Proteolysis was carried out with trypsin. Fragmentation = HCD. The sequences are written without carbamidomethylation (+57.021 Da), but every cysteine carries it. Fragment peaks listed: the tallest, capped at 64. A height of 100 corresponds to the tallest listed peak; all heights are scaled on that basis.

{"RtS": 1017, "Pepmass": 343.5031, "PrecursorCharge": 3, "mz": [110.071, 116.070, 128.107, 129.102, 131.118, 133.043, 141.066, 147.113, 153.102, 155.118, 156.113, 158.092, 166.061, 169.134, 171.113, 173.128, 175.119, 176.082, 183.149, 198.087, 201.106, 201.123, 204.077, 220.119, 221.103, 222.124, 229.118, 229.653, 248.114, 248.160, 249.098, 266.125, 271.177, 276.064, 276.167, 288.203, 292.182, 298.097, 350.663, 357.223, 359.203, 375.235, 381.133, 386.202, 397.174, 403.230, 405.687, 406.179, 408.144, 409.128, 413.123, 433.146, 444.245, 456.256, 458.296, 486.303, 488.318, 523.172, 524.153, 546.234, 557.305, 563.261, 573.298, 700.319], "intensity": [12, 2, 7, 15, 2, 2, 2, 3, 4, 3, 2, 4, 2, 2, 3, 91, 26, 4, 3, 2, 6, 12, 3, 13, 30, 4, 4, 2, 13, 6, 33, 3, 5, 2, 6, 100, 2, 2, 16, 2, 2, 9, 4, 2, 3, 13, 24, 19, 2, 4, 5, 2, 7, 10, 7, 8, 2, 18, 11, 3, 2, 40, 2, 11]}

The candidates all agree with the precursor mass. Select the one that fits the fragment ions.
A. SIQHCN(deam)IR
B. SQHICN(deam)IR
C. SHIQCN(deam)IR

It's A: SIQHCN(deam)IR.

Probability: 0.99
Peak assignments:
110.07  Imm-H
133.04  Imm-C(cam)
158.09  y1-NH3
173.13  a2
175.12  y1
201.12  b2
229.12  internal N(deam)I
266.13  internal QH
271.18  y2-NH3
276.06  internal CN(deam)
288.20  y2
298.10  internal HC
350.66  y5 2+
386.20  y3-NH3
403.23  y3
406.18  y6-NH3 2+
413.12  internal HCN(deam)
546.23  y4-NH3
563.26  y4
700.32  y5